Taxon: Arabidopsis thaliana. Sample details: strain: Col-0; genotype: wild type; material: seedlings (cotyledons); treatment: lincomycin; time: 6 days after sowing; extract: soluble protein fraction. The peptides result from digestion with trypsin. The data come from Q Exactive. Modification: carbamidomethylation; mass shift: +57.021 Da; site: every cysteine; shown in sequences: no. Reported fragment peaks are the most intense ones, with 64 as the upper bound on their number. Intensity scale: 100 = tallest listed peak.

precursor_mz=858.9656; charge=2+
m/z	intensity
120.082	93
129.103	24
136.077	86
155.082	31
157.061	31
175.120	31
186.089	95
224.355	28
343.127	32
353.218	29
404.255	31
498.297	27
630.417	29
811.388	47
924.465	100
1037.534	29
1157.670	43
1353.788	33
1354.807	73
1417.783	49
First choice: NANPVALLLSSAM(+15.99)MLR [toss-up] or NANPVALLLSSAMM(+15.99)LR [long shot]
Fragment ions for the leading candidate:
120.082	93	unknown
129.103	24	unknown
136.077	86	unknown
155.082	31	unknown
157.061	31	unknown
175.120	31	y(1)+
186.089	95	b(2)+
224.355	28	unknown
343.127	32	unknown
353.218	29	unknown
404.255	31	unknown
498.297	27	unknown
630.417	29	unknown
811.388	47	y(7)+
924.465	100	y(8)+
1037.534	29	y(9)+
1157.670	43	y(11)-CH4SO+
1353.788	33	y(13)-CH4SO+
1354.807	73	unknown
1417.783	49	y(13)+